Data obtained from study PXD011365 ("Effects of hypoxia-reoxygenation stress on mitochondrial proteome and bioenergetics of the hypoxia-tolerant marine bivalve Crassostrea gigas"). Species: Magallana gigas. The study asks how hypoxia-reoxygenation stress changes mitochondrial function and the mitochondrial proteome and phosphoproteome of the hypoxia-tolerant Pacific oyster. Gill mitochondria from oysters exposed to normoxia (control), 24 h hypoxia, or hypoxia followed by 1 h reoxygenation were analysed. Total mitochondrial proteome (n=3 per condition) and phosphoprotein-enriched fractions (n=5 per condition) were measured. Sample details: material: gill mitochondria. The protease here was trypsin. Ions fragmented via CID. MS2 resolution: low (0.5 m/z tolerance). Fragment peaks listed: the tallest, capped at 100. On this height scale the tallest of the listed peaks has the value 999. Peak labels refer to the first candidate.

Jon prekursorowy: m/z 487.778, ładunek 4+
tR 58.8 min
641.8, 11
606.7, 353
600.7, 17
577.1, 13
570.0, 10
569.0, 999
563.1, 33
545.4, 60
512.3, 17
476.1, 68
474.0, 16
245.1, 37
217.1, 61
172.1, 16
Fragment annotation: 217.1 a(2); 245.1 b(2); 545.4 y(15)+++; 569.0 y(16)+++; 606.7 y(17)+++
Proposed peptides: {"MLAVDHEGVKPDILILGK": "highly likely"}
PTMs: none; Formula: C88H150N22O25S; Calculated monoisotopic mass: 1947.0863 Da; Explained intensity: 88%; Cleavages seen: 3 of 17; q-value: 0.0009; Observed mass: 1947.083 Da; Residues the ladder does not order: V4-K18